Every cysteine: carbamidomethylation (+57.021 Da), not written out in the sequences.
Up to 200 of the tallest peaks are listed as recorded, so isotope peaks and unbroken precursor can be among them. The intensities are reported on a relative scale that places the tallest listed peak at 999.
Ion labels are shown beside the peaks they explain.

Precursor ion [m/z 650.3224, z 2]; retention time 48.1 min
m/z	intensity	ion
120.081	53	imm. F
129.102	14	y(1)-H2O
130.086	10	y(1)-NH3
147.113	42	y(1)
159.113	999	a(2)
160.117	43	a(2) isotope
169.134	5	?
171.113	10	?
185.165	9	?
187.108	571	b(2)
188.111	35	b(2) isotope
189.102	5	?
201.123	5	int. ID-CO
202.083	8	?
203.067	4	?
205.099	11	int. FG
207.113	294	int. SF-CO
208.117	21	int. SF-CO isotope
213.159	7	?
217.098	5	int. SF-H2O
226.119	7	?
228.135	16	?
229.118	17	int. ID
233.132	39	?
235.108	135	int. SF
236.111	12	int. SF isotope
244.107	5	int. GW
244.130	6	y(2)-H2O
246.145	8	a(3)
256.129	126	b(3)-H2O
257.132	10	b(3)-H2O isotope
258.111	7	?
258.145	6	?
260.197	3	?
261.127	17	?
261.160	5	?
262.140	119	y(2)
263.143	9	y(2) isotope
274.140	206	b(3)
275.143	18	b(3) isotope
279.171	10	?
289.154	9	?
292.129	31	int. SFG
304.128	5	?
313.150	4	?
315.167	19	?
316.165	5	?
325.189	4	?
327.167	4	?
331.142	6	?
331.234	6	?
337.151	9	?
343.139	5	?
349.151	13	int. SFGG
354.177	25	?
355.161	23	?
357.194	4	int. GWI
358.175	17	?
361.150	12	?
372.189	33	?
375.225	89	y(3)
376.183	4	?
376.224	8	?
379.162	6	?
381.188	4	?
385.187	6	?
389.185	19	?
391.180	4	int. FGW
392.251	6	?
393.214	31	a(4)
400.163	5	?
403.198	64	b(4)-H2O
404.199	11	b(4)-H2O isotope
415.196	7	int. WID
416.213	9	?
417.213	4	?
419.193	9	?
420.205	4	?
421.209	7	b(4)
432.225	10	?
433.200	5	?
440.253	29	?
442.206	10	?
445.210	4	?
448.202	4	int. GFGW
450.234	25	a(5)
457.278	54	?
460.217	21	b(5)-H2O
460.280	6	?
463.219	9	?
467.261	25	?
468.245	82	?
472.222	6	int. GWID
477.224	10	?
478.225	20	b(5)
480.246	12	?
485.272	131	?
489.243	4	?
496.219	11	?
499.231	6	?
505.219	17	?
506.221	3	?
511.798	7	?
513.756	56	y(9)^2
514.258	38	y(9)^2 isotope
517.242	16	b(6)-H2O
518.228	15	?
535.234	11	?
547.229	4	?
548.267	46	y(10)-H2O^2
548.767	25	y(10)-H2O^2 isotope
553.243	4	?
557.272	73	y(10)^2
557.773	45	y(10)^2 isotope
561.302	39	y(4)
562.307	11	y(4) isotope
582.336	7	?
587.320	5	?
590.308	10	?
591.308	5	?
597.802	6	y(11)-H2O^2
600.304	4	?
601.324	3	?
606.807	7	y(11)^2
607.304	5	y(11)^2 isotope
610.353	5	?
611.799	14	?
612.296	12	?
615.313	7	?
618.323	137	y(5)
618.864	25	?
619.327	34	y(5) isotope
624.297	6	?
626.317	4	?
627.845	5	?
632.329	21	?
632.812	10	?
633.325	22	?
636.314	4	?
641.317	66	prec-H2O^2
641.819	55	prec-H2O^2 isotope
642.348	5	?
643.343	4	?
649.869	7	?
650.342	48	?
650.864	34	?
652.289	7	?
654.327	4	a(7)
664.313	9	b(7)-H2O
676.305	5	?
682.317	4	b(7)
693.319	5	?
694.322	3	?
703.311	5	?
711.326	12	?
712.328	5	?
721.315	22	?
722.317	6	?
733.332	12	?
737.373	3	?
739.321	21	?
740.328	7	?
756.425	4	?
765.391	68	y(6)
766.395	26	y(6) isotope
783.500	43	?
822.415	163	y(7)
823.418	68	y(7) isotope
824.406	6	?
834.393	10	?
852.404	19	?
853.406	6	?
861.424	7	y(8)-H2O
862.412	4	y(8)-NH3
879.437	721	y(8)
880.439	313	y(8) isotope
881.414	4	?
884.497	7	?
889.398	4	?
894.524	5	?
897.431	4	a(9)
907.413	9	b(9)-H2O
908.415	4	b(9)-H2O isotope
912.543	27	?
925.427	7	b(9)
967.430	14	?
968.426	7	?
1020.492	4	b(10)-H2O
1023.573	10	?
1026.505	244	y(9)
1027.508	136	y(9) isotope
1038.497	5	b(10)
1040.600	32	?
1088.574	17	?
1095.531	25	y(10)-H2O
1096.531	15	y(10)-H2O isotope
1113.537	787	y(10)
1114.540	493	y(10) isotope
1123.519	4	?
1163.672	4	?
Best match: SVSFGGFGWIDK - 99%
Calculated monoisotopic mass: 1298.6295 Da
Bonds covered: 11 of 11
Order taken from the database: none

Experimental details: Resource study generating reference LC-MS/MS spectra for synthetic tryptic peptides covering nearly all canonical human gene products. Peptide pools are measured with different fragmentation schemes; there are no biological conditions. Sample details: run type: standard. Which fragmentation method? HCD. These are synthetic peptides, not a digest.